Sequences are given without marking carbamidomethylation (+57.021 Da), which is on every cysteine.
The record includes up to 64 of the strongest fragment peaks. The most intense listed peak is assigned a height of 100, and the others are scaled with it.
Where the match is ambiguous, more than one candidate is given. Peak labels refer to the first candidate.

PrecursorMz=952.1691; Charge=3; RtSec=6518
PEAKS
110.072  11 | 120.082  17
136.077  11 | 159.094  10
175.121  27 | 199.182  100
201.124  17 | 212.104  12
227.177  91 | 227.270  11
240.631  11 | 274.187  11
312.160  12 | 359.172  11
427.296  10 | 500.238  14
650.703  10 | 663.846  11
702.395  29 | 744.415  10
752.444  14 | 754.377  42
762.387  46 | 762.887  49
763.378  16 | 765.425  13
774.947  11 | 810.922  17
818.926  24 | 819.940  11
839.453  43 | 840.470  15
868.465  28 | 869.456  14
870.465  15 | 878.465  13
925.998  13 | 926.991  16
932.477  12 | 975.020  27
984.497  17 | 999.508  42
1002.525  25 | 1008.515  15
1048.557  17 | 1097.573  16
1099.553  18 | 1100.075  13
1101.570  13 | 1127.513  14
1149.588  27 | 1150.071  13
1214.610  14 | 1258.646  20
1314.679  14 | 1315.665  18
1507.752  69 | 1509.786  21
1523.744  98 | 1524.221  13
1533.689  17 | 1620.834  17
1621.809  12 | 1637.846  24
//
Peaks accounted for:
175.121,y(1) +R
274.187,y(2) +V
702.395,y(6)
839.453,y(7) +H
1002.525,y(8) +Y
1149.588,y(9) +F
1523.744,y(12) +P(+15.99)NF
762.387,y(12)++
818.926,y(13)++ +L
868.465,y(14)++ +V
999.508,y(16)++ +FD
1099.553,y(18)++ +SI
1150.071,y(19)++ +T
1214.610,y(20)++ +E
1314.679,y(22)++ +LS
227.177,b(2) +LI
427.296,b(4) +LS
744.415,b(7) +ETS
984.497,y(8)-H2O
1101.570,b(10)-H2O
199.182,a(2)
201.124,internal-LS
110.072,imm(H)
120.082,imm(F)
136.077,imm(Y)
762.887,y(12)++ M+1
ID: LILSETSIFDVLP(+15.99)NFFYHSNQVVR
How sure: 50%

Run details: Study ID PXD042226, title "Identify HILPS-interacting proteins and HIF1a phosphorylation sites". The specimen is from Homo sapiens. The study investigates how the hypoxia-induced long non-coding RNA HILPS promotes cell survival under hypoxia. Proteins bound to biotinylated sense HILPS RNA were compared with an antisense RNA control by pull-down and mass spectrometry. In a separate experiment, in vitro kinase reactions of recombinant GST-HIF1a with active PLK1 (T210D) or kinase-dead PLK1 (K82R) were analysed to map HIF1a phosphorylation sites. The sample: material: RNA pull-down eluate; treatment: bait: biotinylated antisense HILPS RNA (control). Enzymatic digestion was performed using trypsin. For these measurements the instrument was Q Exactive and fragmentation was done by HCD.